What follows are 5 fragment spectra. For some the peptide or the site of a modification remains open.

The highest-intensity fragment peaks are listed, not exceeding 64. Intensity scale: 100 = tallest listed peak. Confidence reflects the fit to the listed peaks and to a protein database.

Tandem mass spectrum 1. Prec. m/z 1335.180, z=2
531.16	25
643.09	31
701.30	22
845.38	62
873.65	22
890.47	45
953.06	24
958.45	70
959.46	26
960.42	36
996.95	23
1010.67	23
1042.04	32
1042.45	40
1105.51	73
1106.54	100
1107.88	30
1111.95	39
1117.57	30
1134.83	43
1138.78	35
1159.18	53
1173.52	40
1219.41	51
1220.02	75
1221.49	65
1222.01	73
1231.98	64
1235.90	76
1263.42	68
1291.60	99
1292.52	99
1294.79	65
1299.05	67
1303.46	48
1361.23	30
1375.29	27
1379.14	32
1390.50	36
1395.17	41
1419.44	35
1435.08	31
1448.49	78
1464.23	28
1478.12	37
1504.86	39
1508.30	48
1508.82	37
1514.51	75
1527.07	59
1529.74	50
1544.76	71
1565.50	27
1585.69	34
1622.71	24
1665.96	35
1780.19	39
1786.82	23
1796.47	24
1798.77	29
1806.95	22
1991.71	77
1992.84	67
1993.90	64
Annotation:
531.16,b5-18
845.38,y8
958.45,y9
959.46,y9 isotope
996.95,y17^2
1105.51,y10
1291.60,y11
1292.52,y11 isotope
1390.50,y12
Putative peptide: SLNSFEPFDEIVWFIDALTQGLK
Match probability: 0.90
Also possible: n/a
Modified residues: none
Chemical formula: C126H185N27O37
Cleavages seen: 6 of 22
Protein match: U3 small nucleolar RNA-associated protein 21 (UTP21, Q06078)

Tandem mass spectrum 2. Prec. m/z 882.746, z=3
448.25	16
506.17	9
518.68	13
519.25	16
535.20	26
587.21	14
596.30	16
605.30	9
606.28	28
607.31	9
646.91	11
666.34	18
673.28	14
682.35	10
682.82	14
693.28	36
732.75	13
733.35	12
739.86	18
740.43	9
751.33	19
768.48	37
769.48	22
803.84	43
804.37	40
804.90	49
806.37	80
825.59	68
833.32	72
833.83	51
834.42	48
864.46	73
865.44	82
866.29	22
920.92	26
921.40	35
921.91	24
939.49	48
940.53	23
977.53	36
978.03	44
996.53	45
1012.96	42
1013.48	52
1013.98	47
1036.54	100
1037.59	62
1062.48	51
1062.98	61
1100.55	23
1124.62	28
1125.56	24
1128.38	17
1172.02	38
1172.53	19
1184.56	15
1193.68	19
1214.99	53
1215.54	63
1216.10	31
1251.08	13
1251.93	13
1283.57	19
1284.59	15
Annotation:
448.25,y3
535.20,y4
596.30,b11^2
606.28,y5
607.31,y5 isotope
646.91,b12^2
673.28,b13-18^2
682.82,b13^2
693.28,y6
739.86,b14^2
768.48,b15^2
803.84,b16^2
806.37,y7
921.40,b18^2
977.53,b19^2 or b9
1283.57,y12
1284.59,y12 isotope
Putative peptide: GHSHIVQDCTLTADGAYALSASWDK
Match probability: 0.90
Also possible: n/a
Protein match: Small ribosomal subunit protein RACK1 (ASC1, P38011)

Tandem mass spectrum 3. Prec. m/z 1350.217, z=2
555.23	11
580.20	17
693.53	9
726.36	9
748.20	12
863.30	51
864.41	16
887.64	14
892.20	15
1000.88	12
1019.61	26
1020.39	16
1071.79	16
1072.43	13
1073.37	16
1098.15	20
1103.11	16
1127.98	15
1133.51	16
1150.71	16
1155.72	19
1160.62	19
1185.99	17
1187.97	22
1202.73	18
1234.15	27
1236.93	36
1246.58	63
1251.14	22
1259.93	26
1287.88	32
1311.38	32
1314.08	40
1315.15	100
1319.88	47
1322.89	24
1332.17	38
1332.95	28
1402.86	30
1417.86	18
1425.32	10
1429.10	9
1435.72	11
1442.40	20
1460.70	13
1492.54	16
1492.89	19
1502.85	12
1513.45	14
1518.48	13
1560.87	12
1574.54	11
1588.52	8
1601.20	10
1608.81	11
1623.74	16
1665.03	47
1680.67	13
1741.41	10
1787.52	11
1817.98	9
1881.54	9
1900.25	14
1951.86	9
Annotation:
580.20,y5
693.53,y6
748.20,b6
863.30,y8
864.41,y8 isotope
1019.61,y10
1246.58,y13
1435.72,b12-18
1680.67,b15
1951.86,y19
Putative peptide: TFLSWLNFTVMLGGLGVGLLNFGDK
Match probability: 0.90
Also possible: n/a
Modified residues: none
Chemical formula: C128H195N29O33S
Cleavages seen: 6 of 24
Protein match: Vacuolar transporter chaperone complex subunit 1 (VTC1, P40046)

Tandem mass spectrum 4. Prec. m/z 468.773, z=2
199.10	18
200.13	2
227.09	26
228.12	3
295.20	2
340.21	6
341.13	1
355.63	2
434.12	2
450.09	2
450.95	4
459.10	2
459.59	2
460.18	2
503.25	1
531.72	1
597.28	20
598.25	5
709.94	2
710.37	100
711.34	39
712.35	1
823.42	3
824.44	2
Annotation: none made
Putative peptide: no confident match

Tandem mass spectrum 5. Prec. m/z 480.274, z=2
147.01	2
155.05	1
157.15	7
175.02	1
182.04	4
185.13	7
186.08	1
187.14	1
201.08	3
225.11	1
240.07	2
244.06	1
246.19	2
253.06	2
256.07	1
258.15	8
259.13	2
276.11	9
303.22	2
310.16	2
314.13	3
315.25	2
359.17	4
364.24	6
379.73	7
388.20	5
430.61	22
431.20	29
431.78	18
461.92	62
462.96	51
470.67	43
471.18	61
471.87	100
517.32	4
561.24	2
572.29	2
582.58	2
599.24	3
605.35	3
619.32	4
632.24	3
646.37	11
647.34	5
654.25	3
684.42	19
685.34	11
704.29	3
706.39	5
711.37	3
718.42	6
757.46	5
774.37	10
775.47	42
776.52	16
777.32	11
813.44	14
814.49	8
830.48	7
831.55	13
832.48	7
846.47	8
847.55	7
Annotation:
147.01,y1
157.15,a2
185.13,b2
258.15,y2-18
276.11,y2
314.13,b3
388.20,y6^2
471.18,parent-18^2
517.32,y4
646.37,y5
647.34,y5 isotope
684.42,b6
757.46,y6-18
775.47,y6
776.52,y6 isotope
813.44,b7
814.49,b7 isotope
846.47,y7
Putative peptide: LAEEKLEK
Match probability: 0.85
Also possible: n/a
Modified residues: none
Chemical formula: C42H74N10O15
Cleavages seen: 6 of 7
Protein match: General transcription and DNA repair factor IIH subunit TFB2 (TFB2, Q02939)

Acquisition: Species of origin: Saccharomyces cerevisiae. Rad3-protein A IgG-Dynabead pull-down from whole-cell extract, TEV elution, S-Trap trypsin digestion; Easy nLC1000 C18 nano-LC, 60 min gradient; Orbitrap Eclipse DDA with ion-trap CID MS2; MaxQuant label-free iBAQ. Protease: trypsin. MS/MS acquired on Orbitrap Eclipse. The fragment scans are low resolution (about ±0.5 m/z).